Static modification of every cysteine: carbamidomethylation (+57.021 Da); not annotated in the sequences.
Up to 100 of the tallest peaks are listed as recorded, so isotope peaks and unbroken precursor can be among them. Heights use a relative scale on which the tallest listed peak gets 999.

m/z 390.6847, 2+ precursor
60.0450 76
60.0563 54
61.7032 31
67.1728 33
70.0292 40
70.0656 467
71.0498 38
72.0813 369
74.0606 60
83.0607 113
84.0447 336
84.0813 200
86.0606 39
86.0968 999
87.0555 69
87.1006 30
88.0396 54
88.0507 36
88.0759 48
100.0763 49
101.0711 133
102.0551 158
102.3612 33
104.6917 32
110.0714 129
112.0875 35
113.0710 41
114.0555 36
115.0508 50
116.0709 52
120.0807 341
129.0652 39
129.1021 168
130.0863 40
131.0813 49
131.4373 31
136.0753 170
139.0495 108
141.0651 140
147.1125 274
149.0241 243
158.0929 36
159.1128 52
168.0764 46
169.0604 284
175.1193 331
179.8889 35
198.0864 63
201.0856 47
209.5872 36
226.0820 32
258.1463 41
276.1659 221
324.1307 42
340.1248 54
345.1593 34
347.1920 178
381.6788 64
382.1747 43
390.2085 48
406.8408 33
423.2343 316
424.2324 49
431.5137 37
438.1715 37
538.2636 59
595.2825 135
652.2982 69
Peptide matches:
#1 QGGDFTR | 99%
Chemical formula: C32H49N11O12
Calculated mass: 779.3562 Da
Precursor mass error: -1.8 ppm
Share of listed intensity explained: 34%
Bond coverage: 6 of 6
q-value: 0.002
Neutral mass: 779.355 Da
Peptide ends: one end was not made by the enzyme
Order not shown by the fragments: none
Assignments:
imm. F: 120.0807
imm. Q-NH3: 84.0447
y1: 175.1193
y3: 423.2343
b2-NH3: 169.0604
y2: 276.1659
y5: 595.2825
a1: 101.0711
y6: 652.2982
prec-H2O 2+: 381.6788
imm. T: 74.0606
y4: 538.2636
b4-H2O: 340.1248
imm. D: 88.0396
b2-H2O: 168.0764
prec-NH3 2+: 382.1747
a2: 158.0929
imm. R-NH3: 112.0875
b3-NH3: 226.0820

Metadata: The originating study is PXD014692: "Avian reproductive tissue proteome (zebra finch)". In terms of species, the sample is from Taeniopygia guttata. The study characterises the germline-restricted chromosome (GRC) of the zebra finch and tests whether GRC-linked gene paralogs are translated. Testes from seven males and ovaries from two females were analysed by gel-fractionated shotgun proteomics, searching for peptides specific to GRC-linked versus autosomal paralogs. Recorded for this sample: run type: fraction series; extract: RIPA buffer protein extract, SDS-PAGE in-gel tryptic digest. Peptides were generated by digestion with trypsin. Data were collected with HCD fragmentation on Q Exactive.